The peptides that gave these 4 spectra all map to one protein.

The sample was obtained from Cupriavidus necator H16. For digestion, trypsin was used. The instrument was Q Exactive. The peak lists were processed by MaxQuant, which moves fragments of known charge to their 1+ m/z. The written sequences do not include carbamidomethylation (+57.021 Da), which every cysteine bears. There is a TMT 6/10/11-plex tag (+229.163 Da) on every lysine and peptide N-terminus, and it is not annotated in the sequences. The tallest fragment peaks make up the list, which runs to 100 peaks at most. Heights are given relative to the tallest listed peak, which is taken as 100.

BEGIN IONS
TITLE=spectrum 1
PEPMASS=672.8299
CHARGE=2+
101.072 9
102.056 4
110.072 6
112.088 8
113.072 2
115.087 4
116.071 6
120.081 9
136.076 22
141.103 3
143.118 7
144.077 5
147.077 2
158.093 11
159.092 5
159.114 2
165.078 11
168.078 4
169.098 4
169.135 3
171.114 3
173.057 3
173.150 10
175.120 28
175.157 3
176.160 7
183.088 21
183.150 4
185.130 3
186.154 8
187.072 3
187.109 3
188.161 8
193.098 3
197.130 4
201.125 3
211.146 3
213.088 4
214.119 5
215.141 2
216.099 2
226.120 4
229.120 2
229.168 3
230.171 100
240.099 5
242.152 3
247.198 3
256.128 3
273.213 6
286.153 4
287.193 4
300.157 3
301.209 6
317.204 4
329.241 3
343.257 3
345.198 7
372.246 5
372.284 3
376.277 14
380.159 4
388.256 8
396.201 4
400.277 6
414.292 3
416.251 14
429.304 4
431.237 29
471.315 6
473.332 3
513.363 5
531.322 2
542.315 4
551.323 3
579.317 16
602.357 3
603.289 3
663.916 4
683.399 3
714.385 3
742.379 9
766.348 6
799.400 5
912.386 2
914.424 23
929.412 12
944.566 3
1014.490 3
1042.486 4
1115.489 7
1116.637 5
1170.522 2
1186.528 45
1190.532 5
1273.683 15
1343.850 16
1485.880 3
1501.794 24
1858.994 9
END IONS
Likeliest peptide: WYYGDQQR - firm, 99%
Fragment annotation: immonium Q 101.072, immonium R-NH3 112.088, immonium Y 136.076, y1-NH3 158.093, immonium W 159.092, y1 175.120, whole tag 230.171, y2-NH3 286.153, a1 388.256, b1 416.251, y3 431.237, a2 551.323, b2 579.317, y5 603.289, a3 714.385, b3 742.379, y6 766.348, b4 799.400, y7-NH3 912.386, b5 914.424, y7 929.412, a6 1014.490, b6 1042.486

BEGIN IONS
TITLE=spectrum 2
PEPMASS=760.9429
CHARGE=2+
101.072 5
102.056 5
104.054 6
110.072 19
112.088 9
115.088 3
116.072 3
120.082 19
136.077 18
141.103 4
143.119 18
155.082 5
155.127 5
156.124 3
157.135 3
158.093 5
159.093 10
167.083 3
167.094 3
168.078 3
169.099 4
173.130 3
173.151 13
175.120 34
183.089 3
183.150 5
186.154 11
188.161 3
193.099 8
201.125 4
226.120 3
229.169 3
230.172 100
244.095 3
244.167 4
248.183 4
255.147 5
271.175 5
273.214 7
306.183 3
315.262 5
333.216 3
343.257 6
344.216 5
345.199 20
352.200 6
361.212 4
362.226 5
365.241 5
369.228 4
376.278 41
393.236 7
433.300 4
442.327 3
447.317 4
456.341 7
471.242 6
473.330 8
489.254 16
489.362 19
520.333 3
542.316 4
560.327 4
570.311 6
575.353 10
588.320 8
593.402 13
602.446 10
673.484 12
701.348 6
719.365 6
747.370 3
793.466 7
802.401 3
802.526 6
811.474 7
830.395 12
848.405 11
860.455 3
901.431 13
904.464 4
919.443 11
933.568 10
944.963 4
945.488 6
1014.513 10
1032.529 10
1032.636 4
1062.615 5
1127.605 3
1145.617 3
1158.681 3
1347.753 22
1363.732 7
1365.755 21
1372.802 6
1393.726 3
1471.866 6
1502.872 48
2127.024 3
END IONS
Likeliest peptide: DQVM[Oxidation]EALLK - firm, 99%
Fragment annotation: immonium Q 101.072, immonium E 102.056, immonium M 104.054, whole tag 230.172, b1 345.199, y1 376.278, y2 489.362, y3 602.446, y4 673.484, b4-H2O 701.348, b4 719.365, y5 802.526, b5-H2O 830.395, b5 848.405, b6-H2O 901.431, b6 919.443, b7-H2O 1014.513, b7 1032.529, b8-H2O 1127.605, b8 1145.617, y8-H2O 1158.681

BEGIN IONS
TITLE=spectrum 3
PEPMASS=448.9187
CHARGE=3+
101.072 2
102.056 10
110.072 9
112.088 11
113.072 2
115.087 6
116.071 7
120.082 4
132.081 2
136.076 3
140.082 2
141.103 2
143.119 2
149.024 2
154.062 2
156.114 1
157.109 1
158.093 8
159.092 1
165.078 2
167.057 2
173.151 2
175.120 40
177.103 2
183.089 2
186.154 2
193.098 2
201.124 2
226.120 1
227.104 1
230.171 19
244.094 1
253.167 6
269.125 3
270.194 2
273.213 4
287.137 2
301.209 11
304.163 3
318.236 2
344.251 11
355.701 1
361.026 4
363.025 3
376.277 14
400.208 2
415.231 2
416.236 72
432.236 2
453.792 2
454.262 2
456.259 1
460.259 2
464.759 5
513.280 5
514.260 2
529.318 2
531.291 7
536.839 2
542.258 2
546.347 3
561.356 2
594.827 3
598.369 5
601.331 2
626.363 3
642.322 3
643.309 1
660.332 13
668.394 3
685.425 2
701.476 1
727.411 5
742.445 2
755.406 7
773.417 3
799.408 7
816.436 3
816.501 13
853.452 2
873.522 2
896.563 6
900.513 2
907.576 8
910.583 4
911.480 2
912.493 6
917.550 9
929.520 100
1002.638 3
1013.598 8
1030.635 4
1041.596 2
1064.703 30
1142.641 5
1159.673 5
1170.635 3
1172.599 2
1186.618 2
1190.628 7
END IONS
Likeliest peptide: ADIRENLER - firm, 99%
Fragment annotation: immonium E 102.056, immonium R-NH3 112.088, y1-H2O 157.109, y1-NH3 158.093, y1 175.120, whole tag 230.171, int EN 244.094, int IR 270.194, a1 273.213, y2-NH3 287.137, b1 301.209, y2 304.163, y6-NH3²⁺ 400.208, b2 416.236, y7-H2O²⁺ 456.259, b6²⁺ 464.759, y4-H2O 513.280, y4-NH3 514.260, b3 529.318, y4 531.291, y5-H2O 642.322, y5-NH3 643.309, y5 660.332, b4-NH3 668.394, b4 685.425, y6-NH3 799.408, y6 816.436, b6-NH3 911.480, y7-NH3 912.493, y7 929.520, a7 1013.598, b7 1041.596, a8 1142.641, b8 1170.635

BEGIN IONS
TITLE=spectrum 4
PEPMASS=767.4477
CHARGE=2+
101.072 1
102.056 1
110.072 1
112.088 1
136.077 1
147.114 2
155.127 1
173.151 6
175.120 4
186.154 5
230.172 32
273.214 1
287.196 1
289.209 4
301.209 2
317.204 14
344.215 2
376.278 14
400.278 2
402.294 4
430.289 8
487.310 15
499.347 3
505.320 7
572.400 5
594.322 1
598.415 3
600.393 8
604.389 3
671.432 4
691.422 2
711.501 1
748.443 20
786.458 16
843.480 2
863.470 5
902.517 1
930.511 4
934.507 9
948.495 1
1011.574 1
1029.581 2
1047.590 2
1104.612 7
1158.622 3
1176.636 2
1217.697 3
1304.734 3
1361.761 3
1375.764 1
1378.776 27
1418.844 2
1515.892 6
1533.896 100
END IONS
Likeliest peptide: SLGIADGSVEK - firm, 99%
Fragment annotation: immonium E 102.056, whole tag 230.172, a1 289.209, b1 317.204, y1 376.278, a2 402.294, b2 430.289, b3 487.310, y2 505.320, a4 572.400, b4 600.393, y3 604.389, b5 671.432, y4 691.422, y5 748.443, b6 786.458, b7 843.480, y6 863.470, a8 902.517, b8 930.511, y7 934.507, b9-H2O 1011.574, b9 1029.581, y8 1047.590, y9 1104.612, b10 1158.622, y10 1217.697, parent 1533.896

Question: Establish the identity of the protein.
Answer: Trigger factor (tig, Q0KBK5).

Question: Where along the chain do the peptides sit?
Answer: SLGIADGSVEK (267-277), ADIRENLER (280-288), DQVMEALLK (300-308), WYYGDQQR (402-409).

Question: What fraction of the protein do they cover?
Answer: The coverage comes to 37 of 451 residues, or 8%.